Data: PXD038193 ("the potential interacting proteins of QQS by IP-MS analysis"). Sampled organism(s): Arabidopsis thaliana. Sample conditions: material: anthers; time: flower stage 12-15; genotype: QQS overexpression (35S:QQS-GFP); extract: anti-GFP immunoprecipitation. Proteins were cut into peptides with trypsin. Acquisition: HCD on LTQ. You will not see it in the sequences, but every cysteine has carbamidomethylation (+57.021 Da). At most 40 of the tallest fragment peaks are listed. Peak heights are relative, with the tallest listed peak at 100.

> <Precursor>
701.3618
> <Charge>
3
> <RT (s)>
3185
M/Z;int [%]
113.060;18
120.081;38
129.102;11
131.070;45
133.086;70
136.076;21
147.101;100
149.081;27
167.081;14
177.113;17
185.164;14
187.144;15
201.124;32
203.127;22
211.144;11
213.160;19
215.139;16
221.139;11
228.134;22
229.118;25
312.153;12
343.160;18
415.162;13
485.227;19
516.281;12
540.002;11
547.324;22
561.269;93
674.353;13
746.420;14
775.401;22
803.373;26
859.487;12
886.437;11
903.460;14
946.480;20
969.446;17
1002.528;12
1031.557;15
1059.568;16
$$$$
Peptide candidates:
#1 VPDVMFNPSIVQTIPGMEK (confidence 90%)
Modifications: none
Chemical formula: C94H152N22O28S2
Theoretical neutral mass: 2101.0588 Da
Share of listed intensity explained: 30%
Bonds covered: 7 of 18
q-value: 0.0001
Measured neutral mass: 2101.064 Da
Residues whose order the peaks leave open: V1-D3, V4-N7, P8-I10, P15-K19
Ions assigned: imm. F (120.081); y1-18 (129.102); b3 (312.153); PGME internal (415.162); y5 (561.269); y6 (674.353); y7 (775.401); b7 (803.373); y8-17 (886.437); y8 (903.460); b9-18 (969.446); y9 (1002.528)